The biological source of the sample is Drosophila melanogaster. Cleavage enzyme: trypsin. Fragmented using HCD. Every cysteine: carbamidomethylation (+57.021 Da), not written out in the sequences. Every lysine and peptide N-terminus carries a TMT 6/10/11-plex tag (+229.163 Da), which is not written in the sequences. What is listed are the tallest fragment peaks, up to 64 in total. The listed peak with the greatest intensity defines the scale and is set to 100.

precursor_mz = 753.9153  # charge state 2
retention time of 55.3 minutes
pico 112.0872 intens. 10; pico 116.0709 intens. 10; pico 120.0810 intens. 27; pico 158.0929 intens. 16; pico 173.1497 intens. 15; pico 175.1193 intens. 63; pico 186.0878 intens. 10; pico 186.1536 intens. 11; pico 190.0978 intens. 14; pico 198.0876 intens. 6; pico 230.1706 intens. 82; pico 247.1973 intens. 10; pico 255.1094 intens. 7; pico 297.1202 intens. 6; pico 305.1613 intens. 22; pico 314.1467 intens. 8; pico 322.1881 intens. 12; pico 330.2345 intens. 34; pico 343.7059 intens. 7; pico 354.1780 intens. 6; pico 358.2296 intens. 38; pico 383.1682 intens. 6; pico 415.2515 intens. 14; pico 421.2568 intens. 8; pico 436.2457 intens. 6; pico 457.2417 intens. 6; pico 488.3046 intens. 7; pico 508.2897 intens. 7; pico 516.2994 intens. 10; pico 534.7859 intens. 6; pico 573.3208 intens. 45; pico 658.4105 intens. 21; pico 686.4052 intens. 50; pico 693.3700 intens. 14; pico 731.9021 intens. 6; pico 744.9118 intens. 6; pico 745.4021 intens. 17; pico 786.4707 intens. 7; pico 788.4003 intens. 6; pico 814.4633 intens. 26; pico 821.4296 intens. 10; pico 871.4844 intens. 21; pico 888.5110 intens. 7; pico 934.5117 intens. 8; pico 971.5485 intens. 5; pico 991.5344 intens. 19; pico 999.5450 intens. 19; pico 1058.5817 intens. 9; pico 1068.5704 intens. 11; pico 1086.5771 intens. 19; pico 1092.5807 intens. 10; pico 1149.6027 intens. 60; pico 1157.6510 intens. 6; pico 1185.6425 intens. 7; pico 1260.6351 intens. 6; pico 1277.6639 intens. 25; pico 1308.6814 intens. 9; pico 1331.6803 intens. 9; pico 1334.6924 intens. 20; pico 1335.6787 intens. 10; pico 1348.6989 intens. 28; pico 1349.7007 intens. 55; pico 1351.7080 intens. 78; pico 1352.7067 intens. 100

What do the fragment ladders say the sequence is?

The neutral mass of the precursor (m/z 753.9153, 2+) is 1505.816 Da.

y ions read from the C-terminal end; the starting point is water plus a proton (19.018):
y1 175.1193: +156.1015 = R
y2 322.1881: +147.0688 = F
y3 421.2568: +99.0687 = V
y4 508.2897: +87.0329 = S
y6 693.3700: +185.0803 = a gap, perhaps A + N, or G + Q
y7 821.4296: +128.0596 = Q
y8 934.5117: +113.0821 = L/I
y9 991.5344: +57.0227 = G
y10 1092.5807: +101.0463 = T
y11 1149.6027: +57.0220 = G
Remainder from the last y ion to MH+: 357.22 = Q with the terminal +229.16

b ladder (N-terminus first), start = proton (1.007):
b1 358.2296: +357.2223 = Q with the terminal +229.16
b2 415.2515: +57.0219 = G
b3 516.2994: +101.0479 = T
b4 573.3208: +57.0214 = G
b5 686.4052: +113.0844 = L/I
b6 814.4633: +128.0581 = Q
b7 871.4844: +57.0211 = G
b8 999.5450: +128.0606 = Q
b9 1086.5771: +87.0321 = S
b10 1185.6425: +99.0654 = V
MH+ minus water minus the last b ion: 303.17 = a gap, perhaps F + R

The sequence assigned to this spectrum is QGTGLQGQSVFR, and its computed mass is 1505.815 Da. These steps cannot tell L from I.

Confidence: 99%
Peak annotations:
112.09,immonium R-NH3
120.08,immonium F
158.09,y1-NH3
175.12,y1
186.09,QG internal
230.17,intact tag
305.16,y2-NH3
314.15,QGQ internal
322.19,y2
330.23,a1
358.23,b1
415.25,b2
421.26,y3
488.30,a3
508.29,y4
516.30,b3
573.32,b4
658.41,a5
686.41,b5
693.37,y6
744.91,precursor-H2O^2
745.40,precursor-NH3^2
786.47,a6
814.46,b6
821.43,y7
871.48,b7
934.51,y8
971.55,a8
991.53,y9
999.55,b8
1058.58,a9
1068.57,b9-H2O
1086.58,b9
1092.58,y10
1149.60,y11
1157.65,a10
1185.64,b10